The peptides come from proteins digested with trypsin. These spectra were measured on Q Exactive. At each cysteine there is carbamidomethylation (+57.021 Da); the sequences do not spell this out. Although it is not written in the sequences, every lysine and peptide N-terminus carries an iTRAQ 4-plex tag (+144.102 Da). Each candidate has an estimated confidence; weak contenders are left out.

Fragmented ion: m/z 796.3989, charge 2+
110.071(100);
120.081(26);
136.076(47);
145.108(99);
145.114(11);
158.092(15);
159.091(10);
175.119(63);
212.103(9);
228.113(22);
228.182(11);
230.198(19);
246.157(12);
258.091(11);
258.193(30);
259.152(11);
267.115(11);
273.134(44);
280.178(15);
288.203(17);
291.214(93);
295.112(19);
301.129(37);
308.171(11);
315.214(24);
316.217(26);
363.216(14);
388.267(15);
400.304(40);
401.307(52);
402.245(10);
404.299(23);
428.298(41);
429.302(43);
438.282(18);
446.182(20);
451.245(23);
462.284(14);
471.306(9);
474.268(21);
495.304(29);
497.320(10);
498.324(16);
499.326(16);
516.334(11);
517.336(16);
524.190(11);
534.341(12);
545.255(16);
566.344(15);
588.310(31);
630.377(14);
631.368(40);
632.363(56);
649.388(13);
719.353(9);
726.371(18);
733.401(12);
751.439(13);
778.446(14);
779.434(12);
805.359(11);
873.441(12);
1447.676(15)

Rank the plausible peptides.
ITDNMFCAGFK, near certain

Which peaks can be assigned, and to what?
immonium F = 120.081; intact tag = 145.108; a1 = 230.198; b1 = 258.193; y1 = 291.214; y2 = 438.282; b3 = 474.268; y3 = 495.304; y4 = 566.344; b4 = 588.310; b5 = 719.353; y5 = 726.371; y6 = 873.441

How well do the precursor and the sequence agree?
By calculation the m/z is 796.3962, which means an error of +3.4 ppm.

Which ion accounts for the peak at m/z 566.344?
Ion y4 is the peak at m/z 566.344: the last 4 residues (AGFK), charge 1+.

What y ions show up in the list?
y1, y2, y3, y4, y5 and y6.